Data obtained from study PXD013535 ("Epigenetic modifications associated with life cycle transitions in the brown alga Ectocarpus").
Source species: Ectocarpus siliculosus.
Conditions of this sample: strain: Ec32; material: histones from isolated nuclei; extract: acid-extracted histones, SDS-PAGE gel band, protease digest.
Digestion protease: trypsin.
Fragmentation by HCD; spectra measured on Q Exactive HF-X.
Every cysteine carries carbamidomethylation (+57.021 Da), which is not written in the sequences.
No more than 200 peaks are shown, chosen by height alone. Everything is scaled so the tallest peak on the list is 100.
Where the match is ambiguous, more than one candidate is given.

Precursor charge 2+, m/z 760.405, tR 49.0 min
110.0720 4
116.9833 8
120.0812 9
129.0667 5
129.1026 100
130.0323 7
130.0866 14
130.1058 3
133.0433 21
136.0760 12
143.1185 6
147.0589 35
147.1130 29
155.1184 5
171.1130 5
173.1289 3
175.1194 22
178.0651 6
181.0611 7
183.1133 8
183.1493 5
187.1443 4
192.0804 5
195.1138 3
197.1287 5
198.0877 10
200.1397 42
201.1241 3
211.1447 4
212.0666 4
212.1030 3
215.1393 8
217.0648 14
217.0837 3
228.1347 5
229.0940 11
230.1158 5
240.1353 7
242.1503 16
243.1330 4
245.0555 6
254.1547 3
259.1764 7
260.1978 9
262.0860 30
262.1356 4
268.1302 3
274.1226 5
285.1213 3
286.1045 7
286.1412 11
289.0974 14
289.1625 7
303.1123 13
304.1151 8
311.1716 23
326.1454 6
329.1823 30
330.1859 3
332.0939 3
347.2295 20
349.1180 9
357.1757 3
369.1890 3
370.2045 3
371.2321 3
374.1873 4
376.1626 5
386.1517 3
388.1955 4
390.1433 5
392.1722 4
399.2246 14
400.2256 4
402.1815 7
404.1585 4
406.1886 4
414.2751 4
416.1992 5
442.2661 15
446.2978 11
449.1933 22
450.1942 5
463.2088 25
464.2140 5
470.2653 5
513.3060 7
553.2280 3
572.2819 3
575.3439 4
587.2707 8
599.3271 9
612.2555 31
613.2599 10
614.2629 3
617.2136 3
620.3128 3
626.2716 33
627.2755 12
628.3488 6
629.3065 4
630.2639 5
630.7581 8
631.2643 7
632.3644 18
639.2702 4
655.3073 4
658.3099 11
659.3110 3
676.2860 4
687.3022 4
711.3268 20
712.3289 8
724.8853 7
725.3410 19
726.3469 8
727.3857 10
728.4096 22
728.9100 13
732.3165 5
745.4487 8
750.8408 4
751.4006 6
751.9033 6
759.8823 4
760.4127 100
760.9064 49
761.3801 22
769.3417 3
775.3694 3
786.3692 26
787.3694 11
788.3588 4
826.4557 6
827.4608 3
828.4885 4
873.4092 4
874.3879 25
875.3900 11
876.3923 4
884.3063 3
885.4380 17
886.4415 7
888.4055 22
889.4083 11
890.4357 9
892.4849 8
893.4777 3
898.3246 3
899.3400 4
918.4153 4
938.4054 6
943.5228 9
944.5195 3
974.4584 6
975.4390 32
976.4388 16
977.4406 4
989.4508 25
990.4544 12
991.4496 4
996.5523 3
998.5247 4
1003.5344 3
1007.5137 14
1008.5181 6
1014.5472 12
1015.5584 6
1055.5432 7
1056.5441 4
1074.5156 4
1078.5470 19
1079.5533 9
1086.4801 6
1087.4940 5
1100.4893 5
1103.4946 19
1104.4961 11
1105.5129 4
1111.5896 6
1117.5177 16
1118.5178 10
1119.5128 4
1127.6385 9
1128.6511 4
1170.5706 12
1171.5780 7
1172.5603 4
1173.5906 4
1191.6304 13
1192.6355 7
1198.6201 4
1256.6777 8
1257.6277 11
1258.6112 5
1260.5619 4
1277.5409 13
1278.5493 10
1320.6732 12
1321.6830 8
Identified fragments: y1 +K 147.1130, y2 +I 260.1978, y3 +S 347.2295, y4 +V 446.2978, y5 +E 575.3439, y6 +G 632.3644, y7 +I 745.4487, y8 +M[Oxidation] 892.4849, y9 +D 1007.5137, y10 +A 1078.5470, y11 +L 1191.6304, y12 +E 1320.6732, y13(2+) +K 724.8853, b2 +AK 200.1397, b3 +E 329.1823, b4 +L 442.2661, b5 +A 513.3060, b7 +DM[Oxidation] 775.3694, b10 +IGE 1074.5156, b11 +V 1173.5906, y1-18 129.1026, y1-17 130.0866, y8-64 828.4885, y10-64 1014.5472, y11-64 1127.6385, y12-64 1256.6777, b2-17 183.1133, b3-18 311.1716, a4 414.2751, precursor-64(2+) 728.4096, precursor-18(2+) 751.4006, internal GEV-18 268.1302, internal GEV 286.1412, internal KEL 371.2321, internal IGEV 399.2246, y1-18 M+1 130.1058, b3 M+1 330.1859, internal IGEV M+1 400.2256, precursor-64(2+) M+1 728.9100, precursor-18(2+) M+1 751.9033, y9 M+1 1008.5181, y10-64 M+1 1015.5584, y10 M+1 1079.5533, y11-64 M+1 1128.6511, y11 M+1 1192.6355, y12 M+1 1321.6830
Likeliest peptide: AKELADM[Oxidation]IGEVSIK
Confidence in the match: very high, 99%
Mods: oxidation on M7 | Formula: C65H114N16O23S | Calculated mass: 1518.7963 Da | Cleavages seen: 13 of 13 | Protein match: Hyaluronan/mRNA-binding protein domain-containing protein (Esi_0378_0023, D7FZM3) | Organism: Ectocarpus siliculosus | Neutral mass: 1518.795 Da